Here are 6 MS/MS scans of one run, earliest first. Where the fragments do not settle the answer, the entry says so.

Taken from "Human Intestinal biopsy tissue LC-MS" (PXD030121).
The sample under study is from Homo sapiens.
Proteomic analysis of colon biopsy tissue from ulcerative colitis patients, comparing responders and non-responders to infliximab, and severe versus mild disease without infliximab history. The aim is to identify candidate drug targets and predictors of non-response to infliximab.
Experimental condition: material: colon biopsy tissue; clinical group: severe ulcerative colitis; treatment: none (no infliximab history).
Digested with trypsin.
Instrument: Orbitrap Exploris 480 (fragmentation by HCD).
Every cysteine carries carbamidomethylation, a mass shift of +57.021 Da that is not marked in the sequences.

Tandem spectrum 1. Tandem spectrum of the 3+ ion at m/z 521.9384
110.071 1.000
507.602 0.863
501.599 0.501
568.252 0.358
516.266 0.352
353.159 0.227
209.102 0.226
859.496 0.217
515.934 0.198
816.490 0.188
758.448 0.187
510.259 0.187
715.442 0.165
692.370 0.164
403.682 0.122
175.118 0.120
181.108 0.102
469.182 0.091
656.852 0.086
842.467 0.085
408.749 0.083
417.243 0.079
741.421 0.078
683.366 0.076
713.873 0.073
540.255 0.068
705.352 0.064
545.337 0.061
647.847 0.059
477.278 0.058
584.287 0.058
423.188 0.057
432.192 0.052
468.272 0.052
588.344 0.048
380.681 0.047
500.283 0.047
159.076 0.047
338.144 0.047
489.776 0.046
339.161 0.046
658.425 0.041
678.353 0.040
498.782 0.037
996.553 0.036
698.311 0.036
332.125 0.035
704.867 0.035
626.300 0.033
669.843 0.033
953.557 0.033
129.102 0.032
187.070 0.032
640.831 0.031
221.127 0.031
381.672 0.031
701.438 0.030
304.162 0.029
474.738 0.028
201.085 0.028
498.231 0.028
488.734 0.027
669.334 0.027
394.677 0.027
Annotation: {"175.118": "y1+ +R", "304.162": "y2+ +E", "417.243": "y3+ +L", "588.344": "y4+ +K[Carbamyl]", "758.448": "y6+ +GL", "859.496": "y7+ +T", "996.553": "y8+ +H", "498.782": "y8++", "678.353": "y11++ +EMV", "713.873": "y12++ +A", "209.102": "b2+ +HA", "338.144": "b3+ +E", "469.182": "b4+ +M", "568.252": "b5+ +V", "353.159": "b6++ +H", "403.682": "b7++ +T", "432.192": "b8++ +G", "488.734": "b9++ +L", "741.421": "y6-NH3+", "842.467": "y7-NH3+", "489.776": "y8-H2O++", "669.843": "y11-NH3++", "704.867": "y12-H2O++", "394.677": "b7-H2O++", "423.188": "b8-H2O++", "181.108": "a2+", "540.255": "a5+", "515.934": "precursor-H2O+++", "516.266": "precursor-NH3+++", "159.076": "int. TG", "201.085": "int. AE", "332.125": "int. AEM", "110.071": "immonium H"}
Candidate: HAEMVHTGLK[Carbamyl]LER, probability 90%

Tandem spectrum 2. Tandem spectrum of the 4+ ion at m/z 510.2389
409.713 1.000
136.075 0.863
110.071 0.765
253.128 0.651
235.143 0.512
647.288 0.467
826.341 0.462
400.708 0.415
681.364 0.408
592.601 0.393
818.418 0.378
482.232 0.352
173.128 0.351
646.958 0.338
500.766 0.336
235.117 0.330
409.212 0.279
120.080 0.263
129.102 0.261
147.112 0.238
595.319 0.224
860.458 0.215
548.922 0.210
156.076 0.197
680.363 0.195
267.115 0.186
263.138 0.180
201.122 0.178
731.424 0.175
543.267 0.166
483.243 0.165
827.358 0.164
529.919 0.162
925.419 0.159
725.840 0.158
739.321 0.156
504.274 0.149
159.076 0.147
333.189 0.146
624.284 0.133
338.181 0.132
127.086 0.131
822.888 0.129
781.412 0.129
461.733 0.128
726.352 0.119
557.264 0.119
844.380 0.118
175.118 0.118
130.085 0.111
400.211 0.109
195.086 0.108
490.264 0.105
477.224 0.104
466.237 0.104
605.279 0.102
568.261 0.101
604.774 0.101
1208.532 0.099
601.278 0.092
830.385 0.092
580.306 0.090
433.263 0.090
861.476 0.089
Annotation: {"156.076": "y1+ +H", "253.128": "y2+ +P", "477.224": "y4+ +SH", "624.284": "y5+ +F", "739.321": "y6+ +D", "826.341": "y7+ +S", "925.419": "y8+ +V", "1208.532": "y10+ +PW", "604.774": "y10++", "725.840": "y13++ +GGK", "529.919": "y14+++ +H", "822.888": "y15++ +G", "548.922": "y15+++", "592.601": "y16+++ +M", "646.958": "y17+++ +Y", "263.138": "b2+ +VY", "830.385": "b8+", "557.264": "b10++ +PW", "235.117": "y2-H2O+", "235.143": "a2+", "195.086": "int. GH", "110.071": "immonium H", "120.080": "immonium F", "136.075": "immonium Y", "605.279": "y10++ 13C", "647.288": "y17+++ 13C"}
Candidate: VYMGHGGKPWVSDFSHPH, probability 99%

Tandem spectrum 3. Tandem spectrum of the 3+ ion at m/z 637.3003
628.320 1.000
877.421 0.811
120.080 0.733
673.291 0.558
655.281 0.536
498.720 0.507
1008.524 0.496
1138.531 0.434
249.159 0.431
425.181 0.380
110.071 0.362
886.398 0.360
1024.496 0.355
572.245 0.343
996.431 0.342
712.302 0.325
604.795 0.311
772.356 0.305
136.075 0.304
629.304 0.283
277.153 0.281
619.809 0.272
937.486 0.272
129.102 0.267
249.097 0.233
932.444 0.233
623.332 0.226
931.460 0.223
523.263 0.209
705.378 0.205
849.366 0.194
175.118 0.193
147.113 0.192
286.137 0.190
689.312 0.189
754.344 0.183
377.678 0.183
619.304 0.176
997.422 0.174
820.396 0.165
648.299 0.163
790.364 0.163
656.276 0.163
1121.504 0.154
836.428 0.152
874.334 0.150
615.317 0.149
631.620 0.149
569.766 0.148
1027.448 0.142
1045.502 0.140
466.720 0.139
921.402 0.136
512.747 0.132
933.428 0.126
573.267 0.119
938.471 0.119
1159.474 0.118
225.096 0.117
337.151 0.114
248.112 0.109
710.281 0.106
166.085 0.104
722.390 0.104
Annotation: {"147.113": "y1+ +K", "705.378": "y6+", "820.396": "y7+ +D", "877.421": "y8+ +G", "1024.496": "y9+ +F", "512.747": "y9++", "1138.531": "y10+ +N", "569.766": "y10++", "619.304": "y11++ +V", "225.096": "b2+ +HS", "425.181": "b4+ +EA", "572.245": "b5+ +F", "673.291": "b6+ +T", "337.151": "b6++", "772.356": "b7+ +V", "886.398": "b8+ +N", "129.102": "y1-H2O+", "1121.504": "y10-NH3+", "655.281": "b6-H2O+", "754.344": "b7-H2O+", "377.678": "b7-H2O++", "631.620": "precursor-NH3+++", "110.071": "immonium H", "120.080": "immonium F"}
Candidate: HSEAFTVNFGDTEEAKK, probability 99%

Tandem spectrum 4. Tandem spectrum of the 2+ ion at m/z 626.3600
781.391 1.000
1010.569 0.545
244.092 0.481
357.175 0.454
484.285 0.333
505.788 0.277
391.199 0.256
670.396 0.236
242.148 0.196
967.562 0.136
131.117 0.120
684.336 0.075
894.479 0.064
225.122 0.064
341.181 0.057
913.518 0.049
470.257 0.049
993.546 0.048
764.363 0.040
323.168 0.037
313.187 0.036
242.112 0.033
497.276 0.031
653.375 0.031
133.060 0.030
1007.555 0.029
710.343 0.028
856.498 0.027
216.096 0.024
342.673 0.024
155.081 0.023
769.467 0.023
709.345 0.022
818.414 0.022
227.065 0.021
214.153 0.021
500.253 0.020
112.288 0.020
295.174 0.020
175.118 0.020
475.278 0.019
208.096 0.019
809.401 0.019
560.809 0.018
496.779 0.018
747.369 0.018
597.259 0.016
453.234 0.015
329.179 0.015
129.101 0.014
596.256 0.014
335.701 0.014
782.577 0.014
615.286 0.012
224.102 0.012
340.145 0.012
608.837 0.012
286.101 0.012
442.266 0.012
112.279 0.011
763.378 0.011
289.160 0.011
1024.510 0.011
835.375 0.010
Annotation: {"175.118": "y1+ +R", "289.160": "y2+ +N", "670.396": "y5+ +PK[Carbamyl]I", "335.701": "y5++", "769.467": "y6+ +V", "856.498": "y7+ +S", "913.518": "y8+ +G", "1010.569": "y9+ +P", "505.788": "y9++", "242.148": "b2+ +LQ", "653.375": "y5-NH3+", "993.546": "y9-NH3+", "496.779": "y9-H2O++", "497.276": "y9-NH3++", "560.809": "y10-H2O++", "225.122": "b2-NH3+", "214.153": "a2+", "224.102": "int. PGS-H2O", "242.112": "int. PGS", "341.181": "int. PGSV"}
Candidate: LQPGSVPK[Carbamyl]INR, probability 85%

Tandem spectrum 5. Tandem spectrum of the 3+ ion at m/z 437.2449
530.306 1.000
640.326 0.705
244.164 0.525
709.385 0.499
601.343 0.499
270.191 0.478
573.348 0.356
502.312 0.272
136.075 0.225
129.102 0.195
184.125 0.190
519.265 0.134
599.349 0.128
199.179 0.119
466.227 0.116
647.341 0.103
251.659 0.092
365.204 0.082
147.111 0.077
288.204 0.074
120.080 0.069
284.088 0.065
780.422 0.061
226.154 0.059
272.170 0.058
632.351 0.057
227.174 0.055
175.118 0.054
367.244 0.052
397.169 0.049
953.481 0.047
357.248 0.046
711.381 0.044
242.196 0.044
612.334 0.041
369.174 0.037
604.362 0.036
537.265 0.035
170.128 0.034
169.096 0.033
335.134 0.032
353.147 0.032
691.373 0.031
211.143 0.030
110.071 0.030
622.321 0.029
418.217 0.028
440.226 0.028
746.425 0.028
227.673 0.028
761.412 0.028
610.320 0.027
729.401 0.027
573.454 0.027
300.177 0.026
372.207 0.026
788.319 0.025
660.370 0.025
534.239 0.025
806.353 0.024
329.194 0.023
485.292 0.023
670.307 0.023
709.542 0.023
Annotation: {"147.111": "y1+ +K", "244.164": "y2+ +P", "357.248": "y3+ +I", "612.334": "y6+ +S[Dehydrated]GE", "709.385": "y7+ +P", "780.422": "y8+ +A", "270.191": "b2+ +RI", "367.244": "b3+ +P", "184.125": "b3++", "530.306": "b4+ +Y", "601.343": "b5+ +A", "953.481": "b9+", "129.102": "y1-H2O+", "226.154": "y2-H2O+", "691.373": "y7-H2O+", "175.118": "b3-H2O++", "242.196": "a2+", "502.312": "a4+", "573.348": "a5+", "169.096": "int. AP", "211.143": "int. IP", "369.174": "int. S[Dehydrated]GEI", "466.227": "int. PS[Dehydrated]GEI", "136.075": "immonium Y"}
Candidate: RIPYAPS[Dehydrated]GEIPK, probability 50% / RIPYAPSGE[Dehydrated]IPK, probability 40%

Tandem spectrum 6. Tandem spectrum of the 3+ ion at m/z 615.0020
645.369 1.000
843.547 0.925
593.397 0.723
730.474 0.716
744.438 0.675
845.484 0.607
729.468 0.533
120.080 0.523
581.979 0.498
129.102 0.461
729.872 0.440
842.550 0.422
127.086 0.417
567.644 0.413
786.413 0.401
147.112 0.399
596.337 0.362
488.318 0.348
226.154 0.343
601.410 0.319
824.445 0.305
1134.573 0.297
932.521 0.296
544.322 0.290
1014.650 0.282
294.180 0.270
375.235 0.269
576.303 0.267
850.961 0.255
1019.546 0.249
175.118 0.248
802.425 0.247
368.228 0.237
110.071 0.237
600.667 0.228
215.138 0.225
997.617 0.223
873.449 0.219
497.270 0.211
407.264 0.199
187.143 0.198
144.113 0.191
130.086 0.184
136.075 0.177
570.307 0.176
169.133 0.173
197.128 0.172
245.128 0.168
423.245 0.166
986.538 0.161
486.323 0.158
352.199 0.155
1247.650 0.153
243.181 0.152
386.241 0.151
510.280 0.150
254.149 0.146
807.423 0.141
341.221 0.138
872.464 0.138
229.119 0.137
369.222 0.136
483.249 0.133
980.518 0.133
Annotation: {"147.112": "y1+ +K", "294.180": "y2+ +F", "407.264": "y3+ +L", "544.322": "y4+ +H", "645.369": "y5+ +T", "744.438": "y6+ +V", "845.484": "y7+ +T", "423.245": "y7++", "932.521": "y8+ +S", "1019.546": "y9+ +S", "510.280": "y9++", "1134.573": "y10+ +D", "1247.650": "y11+ +L", "850.961": "y15++", "567.644": "y15+++", "483.249": "b4+", "596.337": "b5+ +L", "824.445": "b7+ +LD", "129.102": "y1-H2O+", "130.086": "y1-NH3+", "807.423": "b7-NH3+", "352.199": "int. THL", "110.071": "immonium H", "120.080": "immonium F"}
Candidate: [Carbamyl]-VPDKLLDSSTVTHLFK, probability 70% / VPDK[Carbamyl]LLDSSTVTHLFK, probability 15%